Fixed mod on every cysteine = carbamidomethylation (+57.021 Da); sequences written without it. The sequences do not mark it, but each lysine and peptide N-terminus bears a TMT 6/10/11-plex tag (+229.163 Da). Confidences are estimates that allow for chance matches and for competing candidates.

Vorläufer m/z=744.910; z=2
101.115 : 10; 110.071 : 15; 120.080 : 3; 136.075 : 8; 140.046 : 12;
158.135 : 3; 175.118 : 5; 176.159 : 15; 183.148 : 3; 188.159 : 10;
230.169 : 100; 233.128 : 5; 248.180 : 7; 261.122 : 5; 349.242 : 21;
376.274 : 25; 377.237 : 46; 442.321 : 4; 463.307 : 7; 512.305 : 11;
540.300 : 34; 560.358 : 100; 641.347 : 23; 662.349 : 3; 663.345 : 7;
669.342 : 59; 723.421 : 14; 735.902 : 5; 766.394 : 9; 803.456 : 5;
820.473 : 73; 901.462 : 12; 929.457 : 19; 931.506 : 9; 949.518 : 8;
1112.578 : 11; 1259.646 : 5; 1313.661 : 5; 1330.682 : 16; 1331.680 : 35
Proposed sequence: FYEPYPSK
Match confidence: firm
PTMs: only the fixed ones
Share of listed intensity explained: 79%
Bond coverage: 7 of 7
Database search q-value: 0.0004
Protein match: FERM domain-containing protein (NEMVEDRAFT_v1g21807, A7SJJ3)
Protein's organism: Nematostella vectensis
Precursor neutral mass: 1487.805 Da
Residues whose order the peaks leave open: none
Ion assignments:
101.115 : 10 = ?; 110.071 : 15 = ?; 120.080 : 3 = imm F; 136.075 : 8 = imm Y; 140.046 : 12 = ?;
158.135 : 3 = ?; 175.118 : 5 = ?; 176.159 : 15 = ?; 183.148 : 3 = ?; 188.159 : 10 = ?;
230.169 : 100 = tag ion; 233.128 : 5 = internal-PY-CO; 248.180 : 7 = ?; 261.122 : 5 = internal-PY; 349.242 : 21 = a1;
376.274 : 25 = y1; 377.237 : 46 = b1; 442.321 : 4 = ?; 463.307 : 7 = y2; 512.305 : 11 = a2;
540.300 : 34 = b2; 560.358 : 100 = y3; 641.347 : 23 = a3; 662.349 : 3 = ?; 663.345 : 7 = ?;
669.342 : 59 = b3; 723.421 : 14 = y4; 735.902 : 5 = prec-H2O++; 766.394 : 9 = b4; 803.456 : 5 = ?;
820.473 : 73 = y5; 901.462 : 12 = a5; 929.457 : 19 = b5; 931.506 : 9 = y6-H2O; 949.518 : 8 = y6;
1112.578 : 11 = y7; 1259.646 : 5 = ?; 1313.661 : 5 = ?; 1330.682 : 16 = ?; 1331.680 : 35 = ?

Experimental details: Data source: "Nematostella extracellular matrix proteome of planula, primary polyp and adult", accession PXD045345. The sample analysed here came from Nematostella vectensis. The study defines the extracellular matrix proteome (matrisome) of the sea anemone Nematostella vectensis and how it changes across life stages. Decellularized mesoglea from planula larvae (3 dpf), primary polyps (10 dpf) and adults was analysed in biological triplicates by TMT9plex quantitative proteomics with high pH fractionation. Experimental condition: material: decellularized mesoglea (extracellular matrix). Enzyme: trypsin. Acquired on Q Exactive.